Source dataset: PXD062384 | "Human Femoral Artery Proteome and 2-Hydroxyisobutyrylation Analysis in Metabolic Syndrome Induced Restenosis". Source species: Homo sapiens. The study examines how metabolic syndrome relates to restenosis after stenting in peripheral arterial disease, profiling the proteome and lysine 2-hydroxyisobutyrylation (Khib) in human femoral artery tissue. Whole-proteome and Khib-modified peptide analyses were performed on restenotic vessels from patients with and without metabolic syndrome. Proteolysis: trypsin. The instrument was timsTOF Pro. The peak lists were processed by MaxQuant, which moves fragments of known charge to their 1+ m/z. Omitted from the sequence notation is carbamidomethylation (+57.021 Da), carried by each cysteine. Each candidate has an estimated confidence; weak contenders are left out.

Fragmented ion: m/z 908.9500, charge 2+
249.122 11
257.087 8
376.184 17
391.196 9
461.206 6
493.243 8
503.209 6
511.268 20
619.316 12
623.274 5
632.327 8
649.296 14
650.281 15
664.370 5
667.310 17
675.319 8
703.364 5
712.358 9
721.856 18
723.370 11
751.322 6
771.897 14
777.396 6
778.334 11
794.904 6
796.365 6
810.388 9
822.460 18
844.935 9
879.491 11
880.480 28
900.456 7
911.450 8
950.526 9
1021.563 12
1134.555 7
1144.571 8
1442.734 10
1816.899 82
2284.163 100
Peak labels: y7 = 822.460, b5 = 667.310, b3 = 376.184, b5-NH3 = 650.281, b5-H2O = 649.296, y10 = 1021.563, y8 = 879.491, b6-H2O = 778.334, a2 = 249.122, y13-H2O^2+ = 712.358, y9 = 950.526, p-NH3^2+ = 900.456, b6 = 796.365
Interpretation: EFVYQEAAGPHQTLAR
Certainty: 90%
Formula: C81H121N23O25 | Mass error: -2.7 ppm | Intensity explained: 27% | Species: Homo sapiens | Precursor neutral mass: 1815.885 Da | Residues whose order the peaks leave open: E1-V3, Y4-Q5, P10-R16